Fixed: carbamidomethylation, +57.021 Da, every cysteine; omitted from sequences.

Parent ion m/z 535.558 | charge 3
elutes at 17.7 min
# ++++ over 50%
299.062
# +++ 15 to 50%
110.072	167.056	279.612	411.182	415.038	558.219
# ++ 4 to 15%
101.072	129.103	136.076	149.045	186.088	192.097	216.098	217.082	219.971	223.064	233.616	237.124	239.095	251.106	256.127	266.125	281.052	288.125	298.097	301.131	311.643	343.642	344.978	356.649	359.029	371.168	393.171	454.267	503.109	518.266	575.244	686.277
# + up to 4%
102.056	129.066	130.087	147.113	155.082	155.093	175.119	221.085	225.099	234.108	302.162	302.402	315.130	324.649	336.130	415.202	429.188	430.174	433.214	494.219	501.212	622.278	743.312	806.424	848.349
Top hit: HCIM(+15.99)QANAEYHQS (firm)
Formula: C65H97N21O23S2; Monoisotopic mass: 1603.6508 Da; Explained intensity: 35%; Backbone bonds with an ion: 7 of 12; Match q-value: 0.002; Protein match: Programmed cell death 6-interacting protein (PDCD6IP, Q8WUM4); Protein's organism: Homo sapiens; Observed mass: 1603.652 Da; Residues whose order the peaks leave open: H1-C2, N7-Y10, Q12-S13
What each peak is:
y2	234.108
y3	371.168
y3++	186.088
y7	848.349
b2	298.097
b3	411.182
b4	558.219
b4++	279.612
b5	686.277
b5++	343.642
y2-H2O	216.098
y2-NH3	217.082
b3-H2O	393.171
b4-CH4SO	494.219
b5-CH4SO	622.278
internal NAE	315.130
internal YHQ	429.188
internal EYH	430.174
internal AEYH	501.212
imm Q	101.072
imm E	102.056
imm H	110.072
imm Y	136.076

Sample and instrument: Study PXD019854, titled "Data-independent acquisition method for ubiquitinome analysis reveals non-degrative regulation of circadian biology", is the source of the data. The biological source of the sample is Homo sapiens. Sample details: strain: U2OS; material: cells; treatment: MG132 (proteasome inhibitor); dose: 10 µM; time: 4 h; medium: DMEM with 10% fetal bovine serum; extract: diGly (K-ε-GG) antibody enrichment; fraction: pool P1. Protein cleavage by trypsin. The mass spectrometer used was Q Exactive, with HCD as the fragmentation method.